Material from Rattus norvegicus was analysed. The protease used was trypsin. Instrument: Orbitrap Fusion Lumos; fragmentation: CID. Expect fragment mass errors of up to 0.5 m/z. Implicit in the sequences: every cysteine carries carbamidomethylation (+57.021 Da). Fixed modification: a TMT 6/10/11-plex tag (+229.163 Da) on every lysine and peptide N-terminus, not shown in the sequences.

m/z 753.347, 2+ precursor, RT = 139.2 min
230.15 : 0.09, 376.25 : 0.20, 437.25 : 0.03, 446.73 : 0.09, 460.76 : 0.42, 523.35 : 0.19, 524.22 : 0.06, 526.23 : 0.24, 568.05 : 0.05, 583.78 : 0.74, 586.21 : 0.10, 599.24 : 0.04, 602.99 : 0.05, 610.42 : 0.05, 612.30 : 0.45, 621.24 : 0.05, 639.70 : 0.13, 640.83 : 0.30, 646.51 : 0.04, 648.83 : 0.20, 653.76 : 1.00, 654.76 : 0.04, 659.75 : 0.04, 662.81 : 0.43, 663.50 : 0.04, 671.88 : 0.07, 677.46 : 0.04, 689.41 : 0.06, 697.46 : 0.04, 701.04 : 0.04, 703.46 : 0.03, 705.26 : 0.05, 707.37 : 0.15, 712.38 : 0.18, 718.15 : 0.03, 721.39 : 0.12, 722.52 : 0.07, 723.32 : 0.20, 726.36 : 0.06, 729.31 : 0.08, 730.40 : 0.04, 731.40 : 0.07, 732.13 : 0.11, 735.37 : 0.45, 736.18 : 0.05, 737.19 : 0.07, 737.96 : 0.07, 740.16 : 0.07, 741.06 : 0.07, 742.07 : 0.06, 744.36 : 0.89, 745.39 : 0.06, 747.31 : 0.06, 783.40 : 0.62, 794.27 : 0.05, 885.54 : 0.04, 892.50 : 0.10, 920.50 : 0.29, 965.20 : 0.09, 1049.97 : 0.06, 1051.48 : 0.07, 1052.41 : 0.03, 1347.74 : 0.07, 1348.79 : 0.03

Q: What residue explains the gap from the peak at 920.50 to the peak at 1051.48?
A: It works out to 130.98, which fits methionine (M) (residue mass 131.04).

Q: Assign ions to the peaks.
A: 437.25 is y4-H2O, 460.76 is b6^2, 526.23 is b7^2, 583.78 is b8^2, 586.21 is y5, 612.30 is b9^2, 662.81 is b10^2, 705.26 is y6-H2O, 712.38 is b4, 723.32 is y6, 744.36 is precursor-H2O^2, 783.40 is b5, 794.27 is y7, 892.50 is a6, 920.50 is b6, 1051.48 is b7, 1052.41 is b7 iso1

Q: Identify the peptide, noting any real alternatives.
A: YTFAAHMDGTY (0.99)

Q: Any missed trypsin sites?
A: The peptide contains none.